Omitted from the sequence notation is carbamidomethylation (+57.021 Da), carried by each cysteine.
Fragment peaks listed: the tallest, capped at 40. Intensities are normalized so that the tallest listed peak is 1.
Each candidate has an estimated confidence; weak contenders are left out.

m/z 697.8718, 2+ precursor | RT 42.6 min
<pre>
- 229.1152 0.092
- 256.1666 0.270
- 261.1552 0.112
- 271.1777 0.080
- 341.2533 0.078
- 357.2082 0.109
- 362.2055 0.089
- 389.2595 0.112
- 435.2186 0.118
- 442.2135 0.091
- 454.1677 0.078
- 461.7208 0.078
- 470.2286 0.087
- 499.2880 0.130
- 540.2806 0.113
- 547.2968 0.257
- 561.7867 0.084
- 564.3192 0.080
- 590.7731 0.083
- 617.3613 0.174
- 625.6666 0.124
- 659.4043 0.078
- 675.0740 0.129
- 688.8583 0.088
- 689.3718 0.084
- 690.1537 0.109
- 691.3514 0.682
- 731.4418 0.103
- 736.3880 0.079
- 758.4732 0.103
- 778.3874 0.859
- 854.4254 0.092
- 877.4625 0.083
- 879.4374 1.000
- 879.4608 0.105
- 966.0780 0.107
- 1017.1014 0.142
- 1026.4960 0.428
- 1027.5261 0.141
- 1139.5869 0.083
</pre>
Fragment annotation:
  547.2968 y5
  691.3514 y7 +GS
  778.3874 y8 +S
  879.4374 y9 +T
  1026.4960 y10 +F
  1139.5869 y11 +L
  256.1666 b3 +GVV
  617.3613 b6 +LFT
  561.7867 y11-NH3^2
  688.8583 parent-H2O^2
  689.3718 parent-NH3^2
  362.2055 int LFT
What it could be: {"GVVLFTSGSFGAPR": "high, 90%"}
Calculated mass: 1393.7354 Da | Precursor error: -4.6 ppm | Bonds covered: 6 of 13 | Protein match: Acyl-acyl carrier protein synthetase (CCNA_01807, A0A0H3C7G6) | Protein positions: 177-190 | Protein's organism: Caulobacter vibrioides | Neutral mass: 1393.729 Da | Stretches of unproven order: G1-V3, G8-S9, F10-R14

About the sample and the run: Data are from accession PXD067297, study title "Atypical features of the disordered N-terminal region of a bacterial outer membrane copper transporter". Species of origin: Caulobacter vibrioides NA1000. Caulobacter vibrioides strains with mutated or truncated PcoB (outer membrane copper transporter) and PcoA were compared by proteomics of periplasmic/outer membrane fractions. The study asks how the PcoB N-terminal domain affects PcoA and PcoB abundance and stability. Conditions of this sample: strain: NA1000; medium: PYE. The peptides come from proteins digested with trypsin. Instrument used: timsTOF Pro.